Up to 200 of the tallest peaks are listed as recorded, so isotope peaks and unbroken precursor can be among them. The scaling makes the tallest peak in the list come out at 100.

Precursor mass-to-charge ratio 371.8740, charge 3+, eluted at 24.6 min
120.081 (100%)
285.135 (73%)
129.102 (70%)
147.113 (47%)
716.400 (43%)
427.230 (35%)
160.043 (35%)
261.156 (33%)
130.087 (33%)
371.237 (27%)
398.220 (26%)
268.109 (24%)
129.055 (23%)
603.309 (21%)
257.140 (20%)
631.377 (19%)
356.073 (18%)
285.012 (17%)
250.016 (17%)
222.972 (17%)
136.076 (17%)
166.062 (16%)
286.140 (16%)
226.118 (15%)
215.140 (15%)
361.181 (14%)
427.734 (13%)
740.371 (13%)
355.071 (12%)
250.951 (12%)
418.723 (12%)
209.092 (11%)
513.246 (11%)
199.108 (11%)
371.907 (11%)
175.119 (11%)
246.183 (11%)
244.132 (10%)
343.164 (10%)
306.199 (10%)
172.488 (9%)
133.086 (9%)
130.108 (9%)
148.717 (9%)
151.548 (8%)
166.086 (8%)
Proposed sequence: IFHIDNLNK (secure)
Theoretical neutral mass: 1112.5978 Da
Error: +2.1 ppm
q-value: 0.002
Precursor neutral mass: 1112.600 Da
Identified fragments: {"120.081": "imm(F)", "129.102": "y1-H2O", "147.113": "y1", "716.400": "y6", "427.230": "b7++", "261.156": "b2", "130.087": "y1-NH3", "398.220": "b3", "603.309": "y5", "427.734": "b7++ isotope", "740.371": "b6", "418.723": "b7-NH3++", "513.246": "internal-FHID", "244.132": "y2-NH3", "343.164": "internal-IDN"}

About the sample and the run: The sample: organism: Plasmodium falciparum; strain: NF54; extract: streptavidin pull-down of biotinylated proteins; method: nanoLC-MS/MS Orbitrap Exploris 480 DDA positive mode. Protein cleavage by trypsin. The spectra were recorded with HCD fragmentation.